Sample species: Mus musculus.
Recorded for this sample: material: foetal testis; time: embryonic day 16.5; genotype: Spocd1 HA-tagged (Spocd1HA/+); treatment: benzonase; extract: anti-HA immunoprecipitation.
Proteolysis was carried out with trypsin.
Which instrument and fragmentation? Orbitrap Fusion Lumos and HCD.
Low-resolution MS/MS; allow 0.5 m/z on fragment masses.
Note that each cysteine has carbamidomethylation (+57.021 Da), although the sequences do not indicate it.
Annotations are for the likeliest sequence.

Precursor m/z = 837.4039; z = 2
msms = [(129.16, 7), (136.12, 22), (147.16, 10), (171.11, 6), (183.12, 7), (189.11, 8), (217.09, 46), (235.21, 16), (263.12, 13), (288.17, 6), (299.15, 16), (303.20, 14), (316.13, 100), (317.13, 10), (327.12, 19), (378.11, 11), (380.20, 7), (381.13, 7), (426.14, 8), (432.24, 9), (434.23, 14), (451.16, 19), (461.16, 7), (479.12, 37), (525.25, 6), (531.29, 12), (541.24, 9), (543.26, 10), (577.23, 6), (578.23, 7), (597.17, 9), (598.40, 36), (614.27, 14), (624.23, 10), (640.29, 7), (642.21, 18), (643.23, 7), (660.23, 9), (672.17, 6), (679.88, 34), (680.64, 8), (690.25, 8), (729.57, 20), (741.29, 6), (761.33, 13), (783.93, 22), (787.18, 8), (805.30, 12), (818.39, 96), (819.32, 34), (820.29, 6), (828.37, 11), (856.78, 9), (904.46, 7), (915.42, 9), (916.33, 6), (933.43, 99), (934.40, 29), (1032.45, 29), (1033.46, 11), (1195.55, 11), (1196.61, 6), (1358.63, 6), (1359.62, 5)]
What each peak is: 129.16 y1-H2O, 136.12 immonium Y, 147.16 y1, 189.11 a2, 217.09 b2, 288.17 a3, 303.20 y2, 316.13 b3, 432.24 y3, 451.16 a4, 461.16 b4-H2O, 479.12 b4, 531.29 y4, 598.40 y10²⁺, 614.27 a5, 624.23 b5-H2O, 642.21 b5, 660.23 y5, 679.88 y11²⁺, 729.57 y12²⁺, 741.29 b6, 761.33 y6, 818.39 y7, 819.32 y7+i, 915.42 y8-H2O, 933.43 y8, 934.40 y8+i, 1032.45 y9, 1033.46 y9+i, 1195.55 y10, 1196.61 y10+i, 1358.63 y11, 1359.62 y11+i
Rank 1: TDVYYVDGTEVERK (high, 99%)
PTMs: none; Molecular formula: C73H112N18O27; Monoisotopic mass: 1672.7944 Da; Precursor error: -0.7 ppm; Cleavage: one end was not made by the enzyme